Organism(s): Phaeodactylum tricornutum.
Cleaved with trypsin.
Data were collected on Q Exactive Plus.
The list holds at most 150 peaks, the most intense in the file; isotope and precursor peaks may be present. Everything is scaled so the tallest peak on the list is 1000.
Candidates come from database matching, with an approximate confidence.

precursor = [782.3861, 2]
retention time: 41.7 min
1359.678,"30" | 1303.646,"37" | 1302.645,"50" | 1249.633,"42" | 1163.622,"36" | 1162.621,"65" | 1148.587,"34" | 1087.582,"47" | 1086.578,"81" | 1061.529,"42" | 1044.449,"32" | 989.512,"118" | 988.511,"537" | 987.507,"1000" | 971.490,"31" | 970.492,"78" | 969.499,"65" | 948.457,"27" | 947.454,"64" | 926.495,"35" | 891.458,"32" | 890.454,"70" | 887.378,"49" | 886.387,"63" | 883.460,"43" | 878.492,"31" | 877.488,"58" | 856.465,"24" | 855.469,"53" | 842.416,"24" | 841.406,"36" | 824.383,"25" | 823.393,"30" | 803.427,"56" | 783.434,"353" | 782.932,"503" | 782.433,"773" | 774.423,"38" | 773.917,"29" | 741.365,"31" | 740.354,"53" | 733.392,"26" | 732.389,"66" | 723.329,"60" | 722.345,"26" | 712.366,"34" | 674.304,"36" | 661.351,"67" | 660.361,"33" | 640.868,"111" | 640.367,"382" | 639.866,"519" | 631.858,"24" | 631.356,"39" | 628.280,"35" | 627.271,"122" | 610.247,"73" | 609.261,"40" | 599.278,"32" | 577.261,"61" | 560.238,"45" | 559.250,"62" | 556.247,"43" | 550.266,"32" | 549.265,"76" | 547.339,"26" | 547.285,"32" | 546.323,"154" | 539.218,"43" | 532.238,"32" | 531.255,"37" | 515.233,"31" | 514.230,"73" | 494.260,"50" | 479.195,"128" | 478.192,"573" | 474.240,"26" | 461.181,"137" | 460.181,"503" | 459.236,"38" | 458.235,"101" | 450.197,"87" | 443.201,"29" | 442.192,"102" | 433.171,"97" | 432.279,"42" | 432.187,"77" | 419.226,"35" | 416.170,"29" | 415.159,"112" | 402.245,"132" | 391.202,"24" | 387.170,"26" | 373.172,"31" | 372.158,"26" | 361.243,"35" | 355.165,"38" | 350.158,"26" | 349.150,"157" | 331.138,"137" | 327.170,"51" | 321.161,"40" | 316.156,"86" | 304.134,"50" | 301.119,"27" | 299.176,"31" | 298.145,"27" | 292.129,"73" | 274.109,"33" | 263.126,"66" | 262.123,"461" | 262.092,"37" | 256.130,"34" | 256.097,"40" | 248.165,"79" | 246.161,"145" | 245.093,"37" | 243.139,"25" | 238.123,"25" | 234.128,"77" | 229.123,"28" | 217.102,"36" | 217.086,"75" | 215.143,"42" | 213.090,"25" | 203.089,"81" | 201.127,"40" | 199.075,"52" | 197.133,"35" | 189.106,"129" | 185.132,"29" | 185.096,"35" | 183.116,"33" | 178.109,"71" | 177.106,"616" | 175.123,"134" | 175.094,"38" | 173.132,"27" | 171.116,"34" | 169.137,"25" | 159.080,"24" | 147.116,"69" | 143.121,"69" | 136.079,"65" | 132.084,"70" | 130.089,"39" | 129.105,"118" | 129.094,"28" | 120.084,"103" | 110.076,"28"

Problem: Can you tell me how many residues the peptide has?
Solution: It contains 15 residues.

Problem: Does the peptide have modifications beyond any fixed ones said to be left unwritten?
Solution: Yes, carbamidomethylation on the N-terminus.

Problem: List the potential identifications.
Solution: [Carbamidomethyl]-FGSEVPSAADNALTK
Conf.: 0.85

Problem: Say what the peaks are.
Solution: imm. F 120.08 | a2 234.13 | y2 248.17 | internal PSA 256.13 | b2 262.12 | b2 isotope 263.13 | a3 321.16 | b3-H2O 331.14 | b3 349.15 | y3 361.24 | internal GSEV 373.17 | y4 432.28 | internal PSAAD 442.19 | a4 450.20 | b4-H2O 460.18 | b4-H2O isotope 461.18 | b4 478.19 | b4 isotope 479.20 | y10++ 494.26 | y5 546.32 | a5 549.27 | a5 isotope 550.27 | b5-H2O 559.25 | b5 577.26 | y6 661.35 | b6 674.30 | y7 732.39 | y7 isotope 733.39 | y8 803.43 | y9 890.45 | y9 isotope 891.46 | y10-H2O 969.50 | y10-NH3 970.49 | y10-NH3 isotope 971.49 | y10 987.51 | y10 isotope 988.51 | y10 2nd isotope 989.51 | y11 1086.58 | y11 isotope 1087.58 | y13 1302.65 | y13 isotope 1303.65 | y14 1359.68

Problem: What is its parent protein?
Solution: V-SNARE coiled-coil homology domain-containing protein (PTTT1_LOCUS37370, A0A8J9X618), residues 33 to 47.

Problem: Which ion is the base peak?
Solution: The peak at m/z 987.507 is the ion y10, which here means the last 10 residues (PSAADNALTK), charge 1+.

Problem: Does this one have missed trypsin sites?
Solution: It has none.